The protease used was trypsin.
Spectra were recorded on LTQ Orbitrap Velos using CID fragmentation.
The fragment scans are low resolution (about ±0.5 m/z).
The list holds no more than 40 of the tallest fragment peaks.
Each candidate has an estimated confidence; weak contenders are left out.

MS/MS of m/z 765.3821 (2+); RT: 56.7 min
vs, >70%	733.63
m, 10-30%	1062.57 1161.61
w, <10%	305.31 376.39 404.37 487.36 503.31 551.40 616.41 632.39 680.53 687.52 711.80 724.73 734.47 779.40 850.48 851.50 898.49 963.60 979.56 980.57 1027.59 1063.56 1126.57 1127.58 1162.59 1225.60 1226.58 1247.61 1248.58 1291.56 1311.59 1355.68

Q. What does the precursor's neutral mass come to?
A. Evaluating 2 × (m/z − 1.00728) gives 1528.750 Da.

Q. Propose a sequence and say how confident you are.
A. (+304.21)-VM(+15.99)EAFEQAER (high, 99%)

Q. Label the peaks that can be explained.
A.
503.31 y4
779.40 y6
850.48 y7
979.56 y8
1126.57 y9
404.37 b1
551.40 b2
898.49 b5
1027.59 b6
1355.68 b9
733.63 b4-H2O
376.39 a1
851.50 y7 13C
980.57 y8 13C
1127.58 y9 13C

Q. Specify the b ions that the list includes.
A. b1, b2, b5, b6 and b9.

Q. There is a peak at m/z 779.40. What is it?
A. m/z 779.40 is assigned as y6, that is, the last 6 residues (FEQAER), charge 1+.

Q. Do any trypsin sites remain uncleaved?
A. None were missed.